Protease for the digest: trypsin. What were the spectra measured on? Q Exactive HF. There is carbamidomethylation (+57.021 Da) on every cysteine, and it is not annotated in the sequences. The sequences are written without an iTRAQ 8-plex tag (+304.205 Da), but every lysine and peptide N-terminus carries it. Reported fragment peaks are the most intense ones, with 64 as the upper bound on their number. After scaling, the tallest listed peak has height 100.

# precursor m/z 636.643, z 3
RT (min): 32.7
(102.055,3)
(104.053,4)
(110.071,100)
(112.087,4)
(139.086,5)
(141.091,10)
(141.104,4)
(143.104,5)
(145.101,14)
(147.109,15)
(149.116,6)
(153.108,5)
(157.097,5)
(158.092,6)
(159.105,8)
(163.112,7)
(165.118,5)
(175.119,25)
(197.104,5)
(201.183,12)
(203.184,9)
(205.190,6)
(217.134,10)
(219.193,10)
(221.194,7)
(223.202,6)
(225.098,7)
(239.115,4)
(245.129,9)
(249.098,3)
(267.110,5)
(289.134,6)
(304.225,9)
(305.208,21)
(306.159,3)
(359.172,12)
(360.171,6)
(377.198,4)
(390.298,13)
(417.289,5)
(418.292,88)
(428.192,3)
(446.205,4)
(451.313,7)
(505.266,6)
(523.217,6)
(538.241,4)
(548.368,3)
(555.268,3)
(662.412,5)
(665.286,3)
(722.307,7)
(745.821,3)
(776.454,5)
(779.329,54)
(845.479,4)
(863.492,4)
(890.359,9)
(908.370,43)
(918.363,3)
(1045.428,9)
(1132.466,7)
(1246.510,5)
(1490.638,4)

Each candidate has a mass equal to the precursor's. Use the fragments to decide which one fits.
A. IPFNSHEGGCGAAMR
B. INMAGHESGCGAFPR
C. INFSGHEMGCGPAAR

Answer: A
Matched b and y fragment ions: 17 for A, 4 for B and 4 for C.

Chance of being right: 0.99
Peak labels:
175.119: y(1) +R
306.159: y(2) +M
377.198: y(3) +A
665.286: y(6) +CGA
722.307: y(7) +G
779.329: y(8) +G
908.370: y(9) +E
1045.428: y(10) +H
523.217: y(10) 2+
1132.466: y(11) +S
1246.510: y(12) +N
1490.638: y(14) +PF
745.821: y(14) 2+
418.292: b(1) +I
662.412: b(3) +PF
776.454: b(4) +N
863.492: b(5) +S
158.092: y(1)-NH3
289.134: y(2)-NH3
360.171: y(3)-NH3
890.359: y(9)-H2O
845.479: b(5)-H2O
390.298: a(1)
197.104: int(SH-CO)
217.134: int(PF-CO)
225.098: int(SH)
239.115: int(HE-CO)
245.129: int(PF)
249.098: int(HE-H2O)
267.110: int(HE)
359.172: int(PFN)
446.205: int(PFNS)
102.055: imm. E
104.053: imm. M
110.071: imm. H
112.087: imm. R-NH3